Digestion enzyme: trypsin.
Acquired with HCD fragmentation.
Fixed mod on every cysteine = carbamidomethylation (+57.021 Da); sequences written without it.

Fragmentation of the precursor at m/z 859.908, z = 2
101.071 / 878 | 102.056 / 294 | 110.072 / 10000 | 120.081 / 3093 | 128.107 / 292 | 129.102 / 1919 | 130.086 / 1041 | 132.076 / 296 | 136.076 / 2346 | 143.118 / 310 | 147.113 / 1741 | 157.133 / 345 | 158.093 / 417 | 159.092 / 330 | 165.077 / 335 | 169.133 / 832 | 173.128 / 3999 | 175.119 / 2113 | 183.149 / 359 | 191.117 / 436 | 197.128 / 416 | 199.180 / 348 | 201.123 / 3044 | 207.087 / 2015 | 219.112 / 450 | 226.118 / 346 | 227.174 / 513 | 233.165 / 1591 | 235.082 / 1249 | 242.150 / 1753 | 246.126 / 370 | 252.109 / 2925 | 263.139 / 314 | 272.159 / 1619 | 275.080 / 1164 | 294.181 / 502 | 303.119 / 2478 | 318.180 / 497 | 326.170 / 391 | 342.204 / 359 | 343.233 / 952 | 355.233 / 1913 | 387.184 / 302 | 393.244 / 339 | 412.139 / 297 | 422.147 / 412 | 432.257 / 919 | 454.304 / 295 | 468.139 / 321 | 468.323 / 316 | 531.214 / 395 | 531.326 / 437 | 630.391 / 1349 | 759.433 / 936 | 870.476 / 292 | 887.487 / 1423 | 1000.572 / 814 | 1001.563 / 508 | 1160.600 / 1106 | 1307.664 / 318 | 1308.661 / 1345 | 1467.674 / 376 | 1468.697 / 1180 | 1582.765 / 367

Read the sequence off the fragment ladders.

Neutral mass 1717.801 Da (precursor m/z 859.908, 2+).

y series (read from the C-terminus; start 19.018, water plus a proton):
y1 175.119: +156.101 = R
y? 432.257: +257.138 = a gap that could be E + K, or R + T
y? 531.326: +99.069 = V
y? 630.391: +99.065 = V
y? 759.433: +129.042 = E
y? 887.487: +128.054 = Q
y? 1000.572: +113.085 = L/I
y? 1160.600: +160.028 = C(+57.02)
y? 1307.664: +147.064 = F
Subtracting the last y ion from MH+: 411.14 = an unassigned stretch

The b series is read from the N-terminus and starts from a proton (1.007):
b2 252.109: +251.102 = a gap that could be H + N
b3 412.139: +160.030 = C(+57.02)

Combined: [251.102 Da]CFCLQEVV[257.138 Da]R. These steps give only the mass of each gap. Each L may be isoleucine.

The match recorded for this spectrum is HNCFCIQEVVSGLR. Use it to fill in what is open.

- HN: calculated 251.102, observed 251.102
- SGL: calculated 257.138, observed 257.138
Its calculated mass is 1717.803 Da, and the precursor gives 1717.801.

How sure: very strong
Peaks accounted for:
y1 +R 175.119
y4 +SGL 432.257
y5 +V 531.326
y6 +V 630.391
y7 +E 759.433
y8 +Q 887.487
y9 +I 1000.572
y10 +C 1160.600
y11 +F 1307.664
b2 +HN 252.109
b3 +C 412.139
y1-NH3 158.093
y8-NH3 870.476
b2-NH3 235.082
internal-NCF 422.147
imm Q 101.071
imm E 102.056
imm H 110.072
imm F 120.081